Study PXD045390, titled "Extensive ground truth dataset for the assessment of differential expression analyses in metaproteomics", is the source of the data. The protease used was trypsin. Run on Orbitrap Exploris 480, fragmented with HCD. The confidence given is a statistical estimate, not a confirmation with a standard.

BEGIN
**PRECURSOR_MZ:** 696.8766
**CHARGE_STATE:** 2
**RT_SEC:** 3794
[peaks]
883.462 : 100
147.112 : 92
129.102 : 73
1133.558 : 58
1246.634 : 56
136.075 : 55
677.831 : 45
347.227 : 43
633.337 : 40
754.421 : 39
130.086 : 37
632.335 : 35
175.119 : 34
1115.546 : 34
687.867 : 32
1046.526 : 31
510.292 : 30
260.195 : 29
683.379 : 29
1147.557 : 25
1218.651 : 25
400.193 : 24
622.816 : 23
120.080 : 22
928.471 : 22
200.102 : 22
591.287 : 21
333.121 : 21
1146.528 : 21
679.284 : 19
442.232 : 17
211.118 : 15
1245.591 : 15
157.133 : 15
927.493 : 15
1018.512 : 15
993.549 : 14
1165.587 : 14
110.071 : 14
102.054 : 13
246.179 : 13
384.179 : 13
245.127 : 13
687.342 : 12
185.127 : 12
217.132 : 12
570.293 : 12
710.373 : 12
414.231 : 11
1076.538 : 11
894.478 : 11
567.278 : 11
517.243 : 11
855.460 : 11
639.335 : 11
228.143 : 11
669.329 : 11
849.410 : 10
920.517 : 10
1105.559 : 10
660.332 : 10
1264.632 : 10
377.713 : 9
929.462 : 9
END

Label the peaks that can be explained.
147.112 [y1], 260.195 [y2], 347.227 [y3], 510.292 [y4], 639.335 [y5], 710.373 [y6], 894.478 [y8], 993.549 [y9], 1165.587 [y11], 228.143 [b2], 400.193 [b4], 570.293 [b6], 683.379 [b7], 754.421 [b8], 377.713 [b8^2], 883.462 [b9], 442.232 [b9^2], 1046.526 [b10], 1133.558 [b11], 567.278 [b11^2], 1246.634 [b12], 129.102 [y1-H2O], 130.086 [y1-NH3], 211.118 [b2-NH3], 1115.546 [b11-H2O], 855.460 [a9], 1105.559 [a11], 687.867 [precursor-H2O^2], 157.133 [int(AL-CO)], 185.127 [int(AL)], 102.054 [Imm-E], 136.075 [Imm-Y]

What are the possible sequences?
ARGDVALAEYSLK 99%

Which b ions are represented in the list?
b2, b4, b6, b7, b8, b9, b10, b11 and b12.

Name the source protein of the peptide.
Histidinol dehydrogenase (hisD, Q1MLP6, Rhizobium johnstonii), residues 43 to 55 (shared; other genes: 1).